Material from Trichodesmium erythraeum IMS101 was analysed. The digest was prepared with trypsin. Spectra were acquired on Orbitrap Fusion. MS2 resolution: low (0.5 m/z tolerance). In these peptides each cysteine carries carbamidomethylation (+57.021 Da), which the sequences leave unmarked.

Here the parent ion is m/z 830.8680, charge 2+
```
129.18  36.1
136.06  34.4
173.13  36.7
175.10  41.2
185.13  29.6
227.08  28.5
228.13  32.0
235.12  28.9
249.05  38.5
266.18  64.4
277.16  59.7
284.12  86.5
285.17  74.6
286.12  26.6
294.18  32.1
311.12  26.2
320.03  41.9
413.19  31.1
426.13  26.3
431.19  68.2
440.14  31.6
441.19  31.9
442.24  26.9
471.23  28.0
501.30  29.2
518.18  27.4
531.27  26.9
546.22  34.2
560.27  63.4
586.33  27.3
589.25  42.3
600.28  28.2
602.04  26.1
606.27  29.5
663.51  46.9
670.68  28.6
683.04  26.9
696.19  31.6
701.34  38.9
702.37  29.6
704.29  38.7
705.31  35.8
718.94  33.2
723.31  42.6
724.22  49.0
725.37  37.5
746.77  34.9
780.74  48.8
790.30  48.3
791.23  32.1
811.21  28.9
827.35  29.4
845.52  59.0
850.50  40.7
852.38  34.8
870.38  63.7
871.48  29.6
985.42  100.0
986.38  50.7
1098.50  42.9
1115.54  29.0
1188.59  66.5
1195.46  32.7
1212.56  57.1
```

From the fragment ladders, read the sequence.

Precursor: m/z 830.8680; charge: 2+; neutral mass: 1659.721 Da.

y-ion series, C-terminus onward, starting at 19.018 (water plus a proton):
y2 284.12: +265.10 = possibly H + K/Q (order not shown)
y3 431.19: +147.07 = F
y4 560.27: +129.08 = E
y5 723.31: +163.04 = Y
y6 870.38: +147.07 = F
y7 985.42: +115.04 = D
y8 1098.50: +113.08 = L/I
y9 1212.56: +114.06 = N
Mass difference, last y ion to MH+: 448.17 = an unresolved gap

b series, N-terminal end first, starting from the mass of a proton (1.007):
b2 173.13: +172.12 = possibly A + T, or D + G (order not shown)
b3 320.03: +146.90 = F

b 320.03 plus y 1212.56 differs from the neutral mass plus two protons by 129.15 = E

Result: [172.12 Da]FENLDFYEF[265.10 Da], incomplete where a mass is shown. Any L could be I.

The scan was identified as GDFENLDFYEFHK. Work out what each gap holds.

GD accounts for the 172.12 gap (calc. 172.048).
HK accounts for the 265.10 gap (calc. 265.154).
Calculated mass 1659.721 Da; observed 1659.721 Da.

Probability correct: 99%
Fragment assignments:
284.12 → y_2
431.19 → y_3
560.27 → y_4
723.31 → y_5
870.38 → y_6
985.42 → y_7
1098.50 → y_8
1212.56 → y_9
173.13 → b_2
320.03 → b_3
266.18 → y_2-H2O
413.19 → y_3-H2O
136.06 → Y immonium
871.48 → y_6 isotope
986.38 → y_7 isotope